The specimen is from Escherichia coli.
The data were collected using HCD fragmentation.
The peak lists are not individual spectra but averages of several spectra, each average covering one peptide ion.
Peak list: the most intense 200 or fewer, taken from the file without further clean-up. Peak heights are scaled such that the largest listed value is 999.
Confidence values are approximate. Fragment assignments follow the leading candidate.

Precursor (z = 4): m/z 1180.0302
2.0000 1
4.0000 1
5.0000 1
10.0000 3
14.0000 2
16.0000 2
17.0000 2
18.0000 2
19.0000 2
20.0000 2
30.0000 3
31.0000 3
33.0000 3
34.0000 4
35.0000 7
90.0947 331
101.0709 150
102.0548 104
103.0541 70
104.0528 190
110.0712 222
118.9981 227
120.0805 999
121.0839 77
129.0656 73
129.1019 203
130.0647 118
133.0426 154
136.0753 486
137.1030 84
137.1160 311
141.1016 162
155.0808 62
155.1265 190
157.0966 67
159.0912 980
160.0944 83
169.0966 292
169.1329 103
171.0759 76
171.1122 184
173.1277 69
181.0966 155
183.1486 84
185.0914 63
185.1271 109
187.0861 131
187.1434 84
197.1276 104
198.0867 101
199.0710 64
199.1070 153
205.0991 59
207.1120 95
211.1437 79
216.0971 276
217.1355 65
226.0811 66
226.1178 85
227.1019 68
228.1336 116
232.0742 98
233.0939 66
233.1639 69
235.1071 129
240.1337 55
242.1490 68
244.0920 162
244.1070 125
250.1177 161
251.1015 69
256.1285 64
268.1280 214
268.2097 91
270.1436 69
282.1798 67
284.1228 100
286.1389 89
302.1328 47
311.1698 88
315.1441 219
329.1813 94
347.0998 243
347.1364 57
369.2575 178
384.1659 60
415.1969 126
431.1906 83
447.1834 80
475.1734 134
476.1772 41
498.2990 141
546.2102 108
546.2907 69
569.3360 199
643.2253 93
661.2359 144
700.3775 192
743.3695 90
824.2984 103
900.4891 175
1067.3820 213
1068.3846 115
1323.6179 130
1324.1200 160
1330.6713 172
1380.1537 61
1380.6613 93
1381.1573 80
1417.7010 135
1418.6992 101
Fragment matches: 1323.6179 -> y24^2, 1380.1537 -> y25^2 +L, 129.0656 -> b2 +AG, 315.1441 -> b3 +W, 475.1734 -> b4 +C(+57.02), 546.2102 -> b5 +A, 661.2359 -> b6 +D, 824.2984 -> b7 +Y, 1067.3820 -> b9 +NE, 129.1019 -> y1-H2O, 643.2253 -> b6-H2O, 101.0709 -> a2, 447.1834 -> a4, 256.1285 -> int(SPA), 268.1280 -> int(PTS-H2O), 284.1228 -> int(AET-H2O), 286.1389 -> int(PTS), 302.1328 -> int(AET), 311.1698 -> int(LNT-H2O), 329.1813 -> int(LNT), 347.0998 -> int(C(+57.02)AD), 347.1364 -> int(NTM), 431.1906 -> int(PAFD), 546.2907 -> int(PTSFL), 102.0548 -> imm E, 104.0528 -> imm M, 110.0712 -> imm H, 120.0805 -> imm F, 133.0426 -> imm C(cam), 136.0753 -> imm Y, 159.0912 -> imm W, 121.0839 -> imm F iso1, 160.0944 -> imm W iso1, 476.1772 -> b4 iso1, 1068.3846 -> b9 iso1, 1324.1200 -> y24^2 iso1, 1380.6613 -> y25^2 iso1, 1381.1573 -> y25^2 iso2
Sequences that fit:
#1 AGWC(+57.02)ADYNEPTSFLNTMLSNSSMNTAHYKSPAFDSIM(+15.99)AETLK (0.35)
#2 AGWC(+57.02)ADYNEPTSFLNTMLSNSSM(+15.99)NTAHYKSPAFDSIMAETLK (0.20)